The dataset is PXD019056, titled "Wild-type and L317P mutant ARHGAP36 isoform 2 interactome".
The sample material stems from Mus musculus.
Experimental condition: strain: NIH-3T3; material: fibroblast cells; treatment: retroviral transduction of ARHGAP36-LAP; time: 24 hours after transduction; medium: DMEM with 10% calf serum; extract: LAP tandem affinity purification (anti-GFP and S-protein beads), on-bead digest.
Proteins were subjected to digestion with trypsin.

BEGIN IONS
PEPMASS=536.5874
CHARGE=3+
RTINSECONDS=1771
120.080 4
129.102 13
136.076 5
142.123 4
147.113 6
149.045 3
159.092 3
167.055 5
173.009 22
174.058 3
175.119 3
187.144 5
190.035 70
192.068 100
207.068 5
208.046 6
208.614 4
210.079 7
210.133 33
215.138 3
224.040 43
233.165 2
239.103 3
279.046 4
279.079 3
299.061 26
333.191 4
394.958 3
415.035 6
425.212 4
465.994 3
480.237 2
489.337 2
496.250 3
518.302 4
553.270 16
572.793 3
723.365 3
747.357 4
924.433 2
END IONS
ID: KYSGSSLSNMGAYSR - very likely
Molecular formula: C67H106N20O24S | Monoisotopic mass: 1606.7410 Da | Cleavages seen: 6 of 14 | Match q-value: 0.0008 | Protein's organism: Mus musculus
Annotated peaks: imm. Y 136.08, y1 175.12, y3 425.21, y4 496.25, y5 553.27, b7 723.37, b9 924.43